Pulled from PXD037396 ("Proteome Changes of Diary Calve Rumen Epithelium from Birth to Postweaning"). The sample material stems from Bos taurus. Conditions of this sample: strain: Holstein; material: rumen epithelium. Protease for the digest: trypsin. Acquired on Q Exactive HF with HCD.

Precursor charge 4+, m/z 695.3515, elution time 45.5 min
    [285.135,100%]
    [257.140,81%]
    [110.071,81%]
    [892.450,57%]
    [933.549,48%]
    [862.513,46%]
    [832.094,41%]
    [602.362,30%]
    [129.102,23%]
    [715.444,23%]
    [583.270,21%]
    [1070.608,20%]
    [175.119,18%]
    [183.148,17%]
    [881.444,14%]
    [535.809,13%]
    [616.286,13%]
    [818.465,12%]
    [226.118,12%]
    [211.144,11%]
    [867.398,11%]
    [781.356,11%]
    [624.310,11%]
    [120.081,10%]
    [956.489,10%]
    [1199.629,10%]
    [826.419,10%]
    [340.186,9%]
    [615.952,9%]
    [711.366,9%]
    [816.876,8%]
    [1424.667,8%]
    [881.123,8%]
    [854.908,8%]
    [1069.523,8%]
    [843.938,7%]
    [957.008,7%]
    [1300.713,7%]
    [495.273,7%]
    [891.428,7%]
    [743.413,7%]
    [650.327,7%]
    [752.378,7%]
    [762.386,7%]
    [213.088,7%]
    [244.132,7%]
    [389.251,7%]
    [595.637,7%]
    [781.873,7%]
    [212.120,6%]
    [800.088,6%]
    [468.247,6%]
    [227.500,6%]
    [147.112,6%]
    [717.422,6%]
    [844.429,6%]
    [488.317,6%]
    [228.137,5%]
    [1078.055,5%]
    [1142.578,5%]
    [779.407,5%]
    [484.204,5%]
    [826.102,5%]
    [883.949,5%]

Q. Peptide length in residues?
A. The peptide has 23 residues.

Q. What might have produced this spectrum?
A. HFPLEQDKPEEQTEHAFINVLTR
Match confidence: confident

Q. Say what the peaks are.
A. H immonium = 110.071 | F immonium = 120.081 | y1 = 175.119 | int PL-CO = 183.148 | int PL = 211.144 | a2 = 257.140 | b2 = 285.135 | int PLE = 340.186 | y3 = 389.251 | int PLEQ = 468.247 | int PEEQ = 484.204 | y4 = 488.317 | b4 = 495.273 | y9^2+ = 535.809 | int PLEQD = 583.270 | y5 = 602.362 | b15^3+ = 615.952 | b15^3+ 13C = 616.286 | b5 = 624.310 | int PLEQDK = 711.366 | y6 = 715.444 | b6 = 752.378 | y13^2+ = 779.407 | b13-H2O^2+ = 781.356 | b13-NH3^2+ = 781.873 | y21^3+ = 832.094 | y14^2+ = 843.938 | b14^2+ = 854.908 | y7 = 862.513 | b7 = 867.398 | y22^3+ = 881.123 | y15-NH3^2+ = 883.949 | y15^2+ = 892.450 | y8 = 933.549 | y16^2+ = 956.489 | y18-NH3^2+ = 1069.523 | y9 = 1070.608 | y18^2+ = 1078.055 | y19^2+ = 1142.578 | y11 = 1300.713